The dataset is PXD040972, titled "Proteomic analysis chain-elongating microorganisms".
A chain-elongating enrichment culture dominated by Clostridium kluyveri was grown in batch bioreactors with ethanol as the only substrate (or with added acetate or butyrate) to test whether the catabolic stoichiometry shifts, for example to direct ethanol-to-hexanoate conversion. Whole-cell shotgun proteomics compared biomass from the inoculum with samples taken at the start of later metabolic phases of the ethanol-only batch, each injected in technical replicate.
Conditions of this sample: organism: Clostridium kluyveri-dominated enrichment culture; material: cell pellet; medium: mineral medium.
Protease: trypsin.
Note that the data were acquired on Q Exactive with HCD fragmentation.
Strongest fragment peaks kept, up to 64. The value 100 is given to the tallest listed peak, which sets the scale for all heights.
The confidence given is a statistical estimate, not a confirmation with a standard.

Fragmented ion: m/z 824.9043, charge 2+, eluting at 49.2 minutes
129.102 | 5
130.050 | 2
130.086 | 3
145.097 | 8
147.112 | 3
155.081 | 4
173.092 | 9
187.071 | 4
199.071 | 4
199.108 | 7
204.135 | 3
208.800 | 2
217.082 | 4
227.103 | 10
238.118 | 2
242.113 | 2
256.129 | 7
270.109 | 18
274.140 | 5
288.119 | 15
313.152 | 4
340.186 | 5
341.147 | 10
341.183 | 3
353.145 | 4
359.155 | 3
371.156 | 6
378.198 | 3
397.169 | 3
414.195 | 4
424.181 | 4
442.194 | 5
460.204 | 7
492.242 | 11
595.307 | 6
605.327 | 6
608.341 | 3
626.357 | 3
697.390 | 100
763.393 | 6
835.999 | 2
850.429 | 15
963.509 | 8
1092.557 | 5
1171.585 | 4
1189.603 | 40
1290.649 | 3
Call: ADTATPEISGTLGGSSGK (0.99)
Molecular formula: C67H113N19O29
Matched intensity: 61%
Backbone bonds with an ion: 13 of 17
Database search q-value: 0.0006
Neutral mass: 1647.794 Da
What each peak is: 129.102 [y1-H2O], 130.086 [y1-NH3], 145.097 [int. TA-CO], 147.112 [y1], 155.081 [int. TA-H2O], 173.092 [int. TA], 187.071 [b2], 199.071 [int. DT-H2O], 199.108 [int. TP], 204.135 [y2], 217.082 [int. DT], 227.103 [int. PE], 270.109 [b3-H2O], 274.140 [y3-NH3], 288.119 [b3], 340.186 [int. PEI], 341.147 [b4-H2O], 359.155 [b4], 378.198 [y4], 442.194 [b5-H2O], 460.204 [b5], 492.242 [y6], 595.307 [y13++], 605.327 [y7], 763.393 [y9], 850.429 [y10], 963.509 [y11], 1092.557 [y12], 1171.585 [y13-H2O], 1189.603 [y13], 1290.649 [y14]